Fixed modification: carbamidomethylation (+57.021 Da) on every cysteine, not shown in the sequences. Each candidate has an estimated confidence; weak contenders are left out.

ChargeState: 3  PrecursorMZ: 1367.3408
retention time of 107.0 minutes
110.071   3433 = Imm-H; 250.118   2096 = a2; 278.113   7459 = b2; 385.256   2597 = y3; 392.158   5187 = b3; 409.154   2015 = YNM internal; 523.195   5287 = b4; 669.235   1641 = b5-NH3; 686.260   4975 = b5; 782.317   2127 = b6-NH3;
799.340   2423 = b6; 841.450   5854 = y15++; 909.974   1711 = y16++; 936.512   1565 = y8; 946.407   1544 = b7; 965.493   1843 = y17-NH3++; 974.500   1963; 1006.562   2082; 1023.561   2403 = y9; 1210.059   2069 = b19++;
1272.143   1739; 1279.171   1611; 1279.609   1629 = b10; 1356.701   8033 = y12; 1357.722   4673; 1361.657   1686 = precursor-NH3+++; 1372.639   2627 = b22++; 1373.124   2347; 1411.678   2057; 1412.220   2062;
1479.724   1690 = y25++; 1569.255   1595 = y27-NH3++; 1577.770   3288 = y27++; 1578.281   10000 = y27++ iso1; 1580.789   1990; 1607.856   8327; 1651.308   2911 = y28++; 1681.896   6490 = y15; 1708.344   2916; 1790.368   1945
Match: NYNMYIFPVHWQFGQLDQHPIDGYLSHTELAPLR
Match confidence: 90%
Modified residues: none
Explained intensity: 74%
Cleavages seen: 14 of 33
Protein match: SPARC (SPARC, P09486)
Protein positions: 223-256
Taxon: Homo sapiens
Stretches of unproven order: N1-Y2, P8-V9, W11-Q18, P20-D22, G23-L25, H27-A31, P32-R34

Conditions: The analysed material came from Homo sapiens. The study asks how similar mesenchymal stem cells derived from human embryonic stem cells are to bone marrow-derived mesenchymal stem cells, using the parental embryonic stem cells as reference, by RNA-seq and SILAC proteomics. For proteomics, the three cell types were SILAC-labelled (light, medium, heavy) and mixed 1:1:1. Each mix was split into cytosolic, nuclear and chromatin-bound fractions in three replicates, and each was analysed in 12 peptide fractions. The protease here was trypsin. These are HCD spectra.